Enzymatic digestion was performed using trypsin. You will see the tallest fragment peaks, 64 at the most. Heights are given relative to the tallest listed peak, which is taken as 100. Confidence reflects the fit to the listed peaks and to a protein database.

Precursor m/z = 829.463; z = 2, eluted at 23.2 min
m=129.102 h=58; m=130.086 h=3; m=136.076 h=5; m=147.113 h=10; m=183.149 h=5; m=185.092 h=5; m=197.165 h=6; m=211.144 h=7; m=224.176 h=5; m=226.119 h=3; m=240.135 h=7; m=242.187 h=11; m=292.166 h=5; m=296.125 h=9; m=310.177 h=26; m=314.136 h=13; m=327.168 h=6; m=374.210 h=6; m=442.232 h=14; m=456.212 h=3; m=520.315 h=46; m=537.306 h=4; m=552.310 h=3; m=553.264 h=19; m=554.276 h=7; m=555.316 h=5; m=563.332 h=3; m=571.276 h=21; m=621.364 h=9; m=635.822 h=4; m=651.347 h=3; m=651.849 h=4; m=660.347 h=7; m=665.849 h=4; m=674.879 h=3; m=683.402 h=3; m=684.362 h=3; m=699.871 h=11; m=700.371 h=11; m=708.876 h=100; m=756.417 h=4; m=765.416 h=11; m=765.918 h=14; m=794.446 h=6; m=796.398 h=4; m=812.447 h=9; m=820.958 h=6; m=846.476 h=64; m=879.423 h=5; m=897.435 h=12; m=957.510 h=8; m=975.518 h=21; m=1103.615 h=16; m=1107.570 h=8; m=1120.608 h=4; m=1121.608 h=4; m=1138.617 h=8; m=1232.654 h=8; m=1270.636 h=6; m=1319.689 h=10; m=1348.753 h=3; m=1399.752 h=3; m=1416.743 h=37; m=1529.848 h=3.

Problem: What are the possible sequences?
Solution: {"KLPSEKEPQTPLYK": "almost certain"}

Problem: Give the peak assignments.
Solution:
129.102 y1-H2O
130.086 y1-NH3
136.076 immonium Y
147.113 y1
183.149 int. LP-CO
185.092 int. PS
211.144 int. LP
224.176 b2-H2O
226.119 int. PQ
242.187 b2
292.166 y2-H2O
296.125 int. PSE-H2O
310.177 y2
314.136 int. PSE
327.168 int. PQT
374.210 int. PLY
442.232 int. PSEK
456.212 int. EPQT
520.315 y4
537.306 b5-H2O
552.310 y9++
555.316 b5
571.276 int. PSEKE
621.364 y5
651.347 y11-H2O++
651.849 y11-H2O++ isotope
660.347 y11++
674.879 b12++
699.871 y12-H2O++
700.371 int. PQTPLY
708.876 y12++
756.417 b13++
765.416 y13++
765.918 y13++ isotope
794.446 b7-H2O
812.447 b7
820.958 p-NH3++
846.476 y7
957.510 y8-H2O
975.518 y8
1103.615 y9
1120.608 b10-H2O
1121.608 b10-H2O isotope
1138.617 b10
1232.654 y10
1319.689 y11
1348.753 b12
1416.743 y12

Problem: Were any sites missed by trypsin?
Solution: The missed-cleavage count is 2, with no cut after K1 and K6.